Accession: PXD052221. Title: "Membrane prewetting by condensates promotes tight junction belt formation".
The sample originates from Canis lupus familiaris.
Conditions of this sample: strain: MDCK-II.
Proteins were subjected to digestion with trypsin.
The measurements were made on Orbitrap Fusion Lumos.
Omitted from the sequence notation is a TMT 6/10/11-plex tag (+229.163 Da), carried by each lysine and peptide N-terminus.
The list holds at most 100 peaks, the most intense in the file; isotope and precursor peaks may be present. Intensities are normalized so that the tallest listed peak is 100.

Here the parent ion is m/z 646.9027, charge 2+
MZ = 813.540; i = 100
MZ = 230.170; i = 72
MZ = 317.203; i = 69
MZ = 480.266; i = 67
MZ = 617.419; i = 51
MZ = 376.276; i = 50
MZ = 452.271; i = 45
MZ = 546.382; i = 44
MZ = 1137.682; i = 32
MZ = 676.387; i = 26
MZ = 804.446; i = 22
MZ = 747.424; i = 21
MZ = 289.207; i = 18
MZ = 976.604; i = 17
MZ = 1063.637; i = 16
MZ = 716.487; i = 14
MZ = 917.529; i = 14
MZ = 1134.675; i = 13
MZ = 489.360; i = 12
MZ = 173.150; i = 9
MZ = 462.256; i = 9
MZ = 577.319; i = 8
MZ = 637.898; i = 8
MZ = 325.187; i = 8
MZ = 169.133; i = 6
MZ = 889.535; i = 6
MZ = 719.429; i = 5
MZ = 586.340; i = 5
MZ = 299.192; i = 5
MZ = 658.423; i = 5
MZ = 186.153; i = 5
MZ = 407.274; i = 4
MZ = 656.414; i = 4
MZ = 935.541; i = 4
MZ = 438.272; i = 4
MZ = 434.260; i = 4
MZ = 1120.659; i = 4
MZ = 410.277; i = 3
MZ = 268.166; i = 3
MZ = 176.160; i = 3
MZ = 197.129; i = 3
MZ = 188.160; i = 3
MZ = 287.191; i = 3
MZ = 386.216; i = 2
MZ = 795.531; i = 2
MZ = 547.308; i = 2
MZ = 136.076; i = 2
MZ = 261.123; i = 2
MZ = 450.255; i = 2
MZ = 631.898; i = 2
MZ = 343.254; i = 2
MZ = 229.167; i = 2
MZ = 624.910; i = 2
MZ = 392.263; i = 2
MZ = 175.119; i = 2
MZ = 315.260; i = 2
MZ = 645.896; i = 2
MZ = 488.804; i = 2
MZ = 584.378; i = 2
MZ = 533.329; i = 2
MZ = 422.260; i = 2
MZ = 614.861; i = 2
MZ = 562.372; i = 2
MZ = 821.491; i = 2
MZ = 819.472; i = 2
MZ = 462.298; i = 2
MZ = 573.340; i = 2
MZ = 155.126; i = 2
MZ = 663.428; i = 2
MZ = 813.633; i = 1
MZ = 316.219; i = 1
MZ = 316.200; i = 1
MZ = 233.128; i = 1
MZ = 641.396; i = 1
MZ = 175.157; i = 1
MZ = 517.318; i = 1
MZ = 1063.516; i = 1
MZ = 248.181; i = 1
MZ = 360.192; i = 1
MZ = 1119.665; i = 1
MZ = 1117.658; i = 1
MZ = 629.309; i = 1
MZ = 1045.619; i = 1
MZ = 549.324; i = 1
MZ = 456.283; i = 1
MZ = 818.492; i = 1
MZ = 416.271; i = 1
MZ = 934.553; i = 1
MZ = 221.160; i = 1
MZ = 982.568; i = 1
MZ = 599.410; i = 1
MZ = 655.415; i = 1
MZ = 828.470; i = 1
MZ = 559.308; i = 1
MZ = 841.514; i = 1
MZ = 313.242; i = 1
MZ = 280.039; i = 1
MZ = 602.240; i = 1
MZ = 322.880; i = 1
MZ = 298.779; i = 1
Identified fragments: y1 at 376.276; y2 at 489.360; y3 at 546.382; y4 at 617.419; y5 at 716.487; y6 at 813.540; y6^2+ at 407.274; y7 at 976.604; y7^2+ at 488.804; b1 at 317.203; b2 at 480.266; b3 at 577.319; b4 at 676.387; b5 at 747.424; b6 at 804.446; b7 at 917.529; y4-H2O at 599.410; b2-H2O at 462.256; b3-H2O at 559.308; a1 at 289.207; a2 at 452.271; a3 at 549.324; a5 at 719.429; a7 at 889.535; parent-H2O^2+ at 637.898; int(PV-CO) at 169.133; int(PV) at 197.129; int(YP-CO) at 233.128; int(YP) at 261.123; int(PVA) at 268.166; int(PVAG) at 325.187; int(YPV) at 360.192; int(PVAGI) at 438.272; Y immonium at 136.076; tag ion at 230.170
Leading candidate: SYPVAGIK
Confidence: secure
Precursor mass error: +0.2 ppm
Backbone bonds with an ion: 7 of 7
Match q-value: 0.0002
Precursor neutral mass: 1291.791 Da
Order taken from the database: none